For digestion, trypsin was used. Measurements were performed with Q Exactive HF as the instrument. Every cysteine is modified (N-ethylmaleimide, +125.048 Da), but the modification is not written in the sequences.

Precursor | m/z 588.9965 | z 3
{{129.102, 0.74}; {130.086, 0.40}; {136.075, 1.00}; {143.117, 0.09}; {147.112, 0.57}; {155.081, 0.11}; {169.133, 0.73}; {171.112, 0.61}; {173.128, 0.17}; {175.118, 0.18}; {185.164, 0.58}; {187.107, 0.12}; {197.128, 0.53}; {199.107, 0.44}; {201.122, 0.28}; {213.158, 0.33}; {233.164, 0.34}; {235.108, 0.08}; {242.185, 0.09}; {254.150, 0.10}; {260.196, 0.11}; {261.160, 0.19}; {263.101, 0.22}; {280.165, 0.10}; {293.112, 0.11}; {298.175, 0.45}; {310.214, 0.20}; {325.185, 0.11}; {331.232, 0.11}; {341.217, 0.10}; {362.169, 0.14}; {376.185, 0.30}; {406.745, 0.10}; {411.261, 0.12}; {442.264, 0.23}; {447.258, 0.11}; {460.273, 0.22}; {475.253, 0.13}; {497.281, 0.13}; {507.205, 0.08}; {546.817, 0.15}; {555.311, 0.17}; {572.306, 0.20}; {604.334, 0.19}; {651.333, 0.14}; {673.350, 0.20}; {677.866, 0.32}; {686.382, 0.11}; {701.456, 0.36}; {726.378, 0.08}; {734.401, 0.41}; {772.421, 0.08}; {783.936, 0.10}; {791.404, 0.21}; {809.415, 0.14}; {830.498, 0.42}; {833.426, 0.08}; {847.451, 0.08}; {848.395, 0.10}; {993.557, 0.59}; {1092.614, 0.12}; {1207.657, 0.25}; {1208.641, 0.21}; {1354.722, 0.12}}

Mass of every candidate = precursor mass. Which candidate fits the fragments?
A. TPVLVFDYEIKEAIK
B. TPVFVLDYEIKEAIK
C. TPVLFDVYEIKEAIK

It is C, TPVLFDVYEIKEAIK.

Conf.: 99%
Peak identities:
129.102 y1-H2O
130.086 y1-NH3
136.075 imm. Y
147.112 y1
169.133 internal-PV-CO
171.112 a2
185.164 internal-VL-CO
197.128 internal-PV
199.107 b2
213.158 internal-VL
233.164 internal-LF-CO
235.108 internal-FD-CO
242.185 y2-H2O
260.196 y2
261.160 internal-LF
263.101 internal-FD
280.165 b3-H2O
293.112 internal-YE
298.175 b3
310.214 internal-PVL
331.232 y3
362.169 internal-FDV
376.185 internal-LFD
406.745 y7-H2O++
411.261 b4
442.264 y4-H2O
460.273 y4
475.253 internal-VLFD
497.281 y8++
507.205 internal-DVYE
546.817 y9++
555.311 y14+++
572.306 internal-PVLFD
604.334 y10++
673.350 b6
677.866 y11++
701.456 y6
734.401 y12++
772.421 b7
783.936 y13++
830.498 y7
993.557 y8
1092.614 y9
1207.657 y10
1354.722 y11